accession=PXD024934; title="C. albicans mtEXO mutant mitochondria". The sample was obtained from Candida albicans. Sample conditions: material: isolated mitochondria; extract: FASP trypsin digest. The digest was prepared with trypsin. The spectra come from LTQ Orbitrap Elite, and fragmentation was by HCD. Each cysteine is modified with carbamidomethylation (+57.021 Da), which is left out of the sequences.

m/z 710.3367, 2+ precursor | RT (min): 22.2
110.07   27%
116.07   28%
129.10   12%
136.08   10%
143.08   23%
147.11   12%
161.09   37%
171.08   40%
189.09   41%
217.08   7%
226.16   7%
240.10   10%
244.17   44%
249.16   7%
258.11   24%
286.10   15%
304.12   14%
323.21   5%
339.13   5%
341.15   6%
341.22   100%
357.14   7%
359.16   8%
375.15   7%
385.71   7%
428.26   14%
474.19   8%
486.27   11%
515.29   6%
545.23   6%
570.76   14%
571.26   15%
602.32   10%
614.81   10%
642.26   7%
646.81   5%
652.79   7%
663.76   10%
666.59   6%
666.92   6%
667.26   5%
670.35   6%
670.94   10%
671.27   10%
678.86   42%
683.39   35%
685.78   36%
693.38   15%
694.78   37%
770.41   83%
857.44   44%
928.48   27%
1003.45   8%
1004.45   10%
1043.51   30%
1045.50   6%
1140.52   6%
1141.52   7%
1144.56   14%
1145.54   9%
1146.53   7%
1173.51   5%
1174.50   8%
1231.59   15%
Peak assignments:
129.10,y1-H2O+
147.11,y1+
161.09,a2+
171.08,b2-H2O+
189.09,b2+
217.08,internal TD
226.16,y2-H2O+
244.17,y2+
258.11,b3-H2O+
286.10,internal STD-H2O
304.12,internal STD
323.21,y3-H2O+
341.22,y3+
359.16,b4-H2O+
375.15,internal STDA
385.71,y8++
428.26,y4+
474.19,b5-H2O+
515.29,y5+
545.23,b6-H2O+
602.32,y6+
770.41,y8+
857.44,y9+
928.48,y10+
1043.51,y11+
1144.56,y12+
1231.59,y13+
Ranked matches:
- STSTDASPASSSPPK - secure, 99%
Formula: C57H94N16O26; Matched intensity: 57%; Backbone bonds with an ion: 12 of 14; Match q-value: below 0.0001; Protein: Mitochondrial genome maintenance protein MGM101 (MGM101, Q5AI97)